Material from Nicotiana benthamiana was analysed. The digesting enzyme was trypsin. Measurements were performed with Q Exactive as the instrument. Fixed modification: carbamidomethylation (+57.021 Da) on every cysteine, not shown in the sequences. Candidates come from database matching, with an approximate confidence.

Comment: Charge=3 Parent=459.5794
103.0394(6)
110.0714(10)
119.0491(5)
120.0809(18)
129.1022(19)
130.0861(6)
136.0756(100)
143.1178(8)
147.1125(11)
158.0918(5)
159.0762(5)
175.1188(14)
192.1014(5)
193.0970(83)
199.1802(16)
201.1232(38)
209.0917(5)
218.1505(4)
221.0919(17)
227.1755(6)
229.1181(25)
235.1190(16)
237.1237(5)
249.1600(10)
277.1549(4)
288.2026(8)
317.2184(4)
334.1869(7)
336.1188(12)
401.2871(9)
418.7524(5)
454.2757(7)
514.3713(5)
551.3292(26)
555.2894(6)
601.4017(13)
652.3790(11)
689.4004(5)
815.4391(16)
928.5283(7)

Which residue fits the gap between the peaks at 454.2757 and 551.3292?
A gap of 97.0535 fits proline (P), residue mass 97.0528.

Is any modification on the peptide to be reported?
Modifications to report: none.

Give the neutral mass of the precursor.
The neutral mass is 1375.716 Da, from (m/z − 1.00728) × 3.

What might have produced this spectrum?
GYDLLYTPHVAK
Confidence: 99%

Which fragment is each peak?
y1 147.1125, y2 218.1505, y3 317.2184, y4 454.2757, y5 551.3292, y6 652.3790, y7 815.4391, y8 928.5283, b2 221.0919, b3 336.1188, y1-H2O 129.1022, y1-NH3 130.0861, y2-NH3 201.1232, a2 193.0970, LL-CO internal 199.1802, LL internal 227.1755, DL internal 229.1181, PH internal 235.1190, LY-CO internal 249.1600, LY internal 277.1549, PHV internal 334.1869, immonium H 110.0714, immonium Y 136.0756